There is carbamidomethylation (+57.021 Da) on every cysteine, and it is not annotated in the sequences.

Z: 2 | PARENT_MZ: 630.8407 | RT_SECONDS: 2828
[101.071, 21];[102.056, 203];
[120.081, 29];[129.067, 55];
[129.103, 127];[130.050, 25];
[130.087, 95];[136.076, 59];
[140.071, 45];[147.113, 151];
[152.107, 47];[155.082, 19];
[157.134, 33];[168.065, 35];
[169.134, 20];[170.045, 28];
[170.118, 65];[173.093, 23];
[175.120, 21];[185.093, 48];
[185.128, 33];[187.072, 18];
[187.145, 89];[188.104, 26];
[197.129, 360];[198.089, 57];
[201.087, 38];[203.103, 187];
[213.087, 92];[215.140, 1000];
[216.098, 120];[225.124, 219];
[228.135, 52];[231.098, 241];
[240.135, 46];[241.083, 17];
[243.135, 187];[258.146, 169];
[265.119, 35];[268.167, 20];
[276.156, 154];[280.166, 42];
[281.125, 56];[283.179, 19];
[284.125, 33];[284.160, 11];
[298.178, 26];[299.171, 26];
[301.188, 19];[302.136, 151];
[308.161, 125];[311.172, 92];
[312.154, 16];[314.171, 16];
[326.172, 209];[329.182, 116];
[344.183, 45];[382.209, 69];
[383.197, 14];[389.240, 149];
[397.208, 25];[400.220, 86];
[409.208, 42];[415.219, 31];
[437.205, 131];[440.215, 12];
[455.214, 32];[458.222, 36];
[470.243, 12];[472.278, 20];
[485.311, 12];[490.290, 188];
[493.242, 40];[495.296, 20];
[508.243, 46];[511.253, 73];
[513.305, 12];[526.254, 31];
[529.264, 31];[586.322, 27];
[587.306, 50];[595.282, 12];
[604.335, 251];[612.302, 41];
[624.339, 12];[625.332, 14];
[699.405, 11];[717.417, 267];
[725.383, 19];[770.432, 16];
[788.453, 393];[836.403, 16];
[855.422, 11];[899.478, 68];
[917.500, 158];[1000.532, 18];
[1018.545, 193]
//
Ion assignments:
| m/z | ion |
|---|---|
| 102.056 | a1 |
| 129.103 | y1-H2O |
| 130.087 | y1-NH3 |
| 147.113 | y1 |
| 157.134 | int AL-CO |
| 173.093 | int EA-CO |
| 185.128 | int AL |
| 188.104 | int NT-CO |
| 198.089 | int NT-H2O |
| 201.087 | int EA |
| 203.103 | int TE-CO |
| 213.087 | int TE-H2O |
| 215.140 | a2 |
| 216.098 | int NT |
| 225.124 | b2-H2O |
| 228.135 | int LN |
| 231.098 | int TE |
| 243.135 | b2 |
| 258.146 | y2-H2O |
| 276.156 | y2 |
| 284.125 | int TEA-H2O |
| 299.171 | int ALN |
| 302.136 | int TEA |
| 311.172 | int LNT-H2O |
| 314.171 | int EAL |
| 326.172 | b3-H2O |
| 329.182 | int LNT |
| 344.183 | b3 |
| 389.240 | y3 |
| 400.220 | int ALNT |
| 415.219 | int LTEA |
| 455.214 | b4-H2O |
| 472.278 | y4-H2O |
| 490.290 | y4 |
| 526.254 | b5-H2O |
| 586.322 | y5-H2O |
| 587.306 | y5-NH3 |
| 604.335 | y5 |
| 699.405 | y6-H2O |
| 717.417 | y6 |
| 788.453 | y7 |
| 917.500 | y8 |
| 1000.532 | y9-H2O |
| 1018.545 | y9 |
Shortlist:
1. ELTEALNTLEK 0.99
Formula: C54H93N13O21; Monoisotopic mass: 1259.6609 Da; Precursor mass error: +4.7 ppm; Share of listed intensity explained: 72%; Bond coverage: 9 of 10; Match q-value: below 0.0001; Protein match: Phosphoenolpyruvate carboxykinase [GTP] (pckG, A0AA87NJW4); Protein positions: 593-603; Residues the ladder does not order: E1-L2

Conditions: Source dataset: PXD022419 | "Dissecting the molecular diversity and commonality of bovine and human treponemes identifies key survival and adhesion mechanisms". Sample conditions: material: cell pellet. Protease used: trypsin. Data acquired on Q Exactive.